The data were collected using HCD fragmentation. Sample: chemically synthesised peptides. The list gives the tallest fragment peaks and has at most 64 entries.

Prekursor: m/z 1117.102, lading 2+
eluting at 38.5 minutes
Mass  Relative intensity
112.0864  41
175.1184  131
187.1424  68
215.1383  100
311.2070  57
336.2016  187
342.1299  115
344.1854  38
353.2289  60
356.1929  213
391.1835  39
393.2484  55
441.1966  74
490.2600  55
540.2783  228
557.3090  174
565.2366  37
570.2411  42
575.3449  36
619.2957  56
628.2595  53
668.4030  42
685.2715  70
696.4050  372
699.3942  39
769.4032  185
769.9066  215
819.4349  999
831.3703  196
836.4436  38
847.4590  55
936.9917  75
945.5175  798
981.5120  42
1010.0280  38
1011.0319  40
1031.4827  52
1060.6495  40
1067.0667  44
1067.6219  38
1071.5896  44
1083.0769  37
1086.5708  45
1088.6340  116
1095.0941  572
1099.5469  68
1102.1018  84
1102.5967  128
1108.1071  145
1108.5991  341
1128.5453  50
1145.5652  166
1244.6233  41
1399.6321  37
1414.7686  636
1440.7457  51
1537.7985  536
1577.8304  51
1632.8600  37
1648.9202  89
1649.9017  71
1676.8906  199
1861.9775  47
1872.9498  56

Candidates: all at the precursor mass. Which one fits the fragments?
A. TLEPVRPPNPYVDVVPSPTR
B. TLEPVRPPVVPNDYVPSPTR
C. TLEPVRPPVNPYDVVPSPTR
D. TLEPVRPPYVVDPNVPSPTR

(B)
The b and y ions that match come to 13 for A, 18 for B, 14 for C and 13 for D.

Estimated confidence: 99%
Matched peaks:
  175.1184 y1
  557.3090 y5
  819.4349 y7
  1145.5652 y10
  1244.6233 y11
  1440.7457 y13
  1537.7985 y14
  769.4032 y14(2+)
  847.4590 y15(2+)
  945.5175 y17(2+)
  1010.0280 y18(2+)
  215.1383 b2
  344.1854 b3
  696.4050 b6
  1088.6340 b10
  1414.7686 b13
  1577.8304 b14
  1676.8906 b15
  356.1929 y3-NH3
  540.2783 y5-NH3
  1031.4827 y9-NH3
  1128.5453 y10-NH3
  936.9917 y17-NH3(2+)
  187.1424 a2
  1060.6495 a10
  1108.1071 precursor-H2O(2+)
  1108.5991 precursor-NH3(2+)
  353.2289 int PVR
  393.2484 int PPVV
  112.0864 imm(R-NH3)
  769.9066 y14(2+) iso1